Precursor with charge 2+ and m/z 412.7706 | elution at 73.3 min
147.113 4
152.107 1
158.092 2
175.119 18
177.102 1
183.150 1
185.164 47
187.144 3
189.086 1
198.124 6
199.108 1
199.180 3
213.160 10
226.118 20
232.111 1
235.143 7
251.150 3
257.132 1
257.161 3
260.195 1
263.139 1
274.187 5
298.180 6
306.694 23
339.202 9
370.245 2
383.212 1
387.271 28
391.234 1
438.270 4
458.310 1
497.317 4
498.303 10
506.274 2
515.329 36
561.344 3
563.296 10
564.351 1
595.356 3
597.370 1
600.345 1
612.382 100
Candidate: LVPQLVR
Conf.: 99%
Modified residues: none; Elemental formula: C38H69N11O9; Precursor error: -1.6 ppm; Share of listed intensity explained: 86%; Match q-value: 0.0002; Taxon: Homo sapiens; Measured neutral mass: 823.527 Da; Residues the ladder does not order: L1-V2
Matched peaks: 158.092 [y1-NH3] | 175.119 [y1] | 185.164 [a2] | 198.124 [internal PQ-CO] | 213.160 [b2] | 226.118 [internal PQ] | 257.161 [y2-NH3] | 274.187 [y2] | 298.180 [y5-NH3++] | 306.694 [y5++] | 339.202 [internal PQL] | 370.245 [y3-NH3] | 387.271 [y3] | 438.270 [b4] | 497.317 [y4-H2O] | 498.303 [y4-NH3] | 515.329 [y4] | 595.356 [y5-NH3] | 612.382 [y5]

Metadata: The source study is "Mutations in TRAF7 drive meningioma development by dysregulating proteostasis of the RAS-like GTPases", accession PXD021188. The sample was sourced from Homo sapiens. The sample: material: primary meningeal cells; extract: tryptic digest, total proteome. Digestion enzyme: trypsin. Spectra from Q Exactive HF.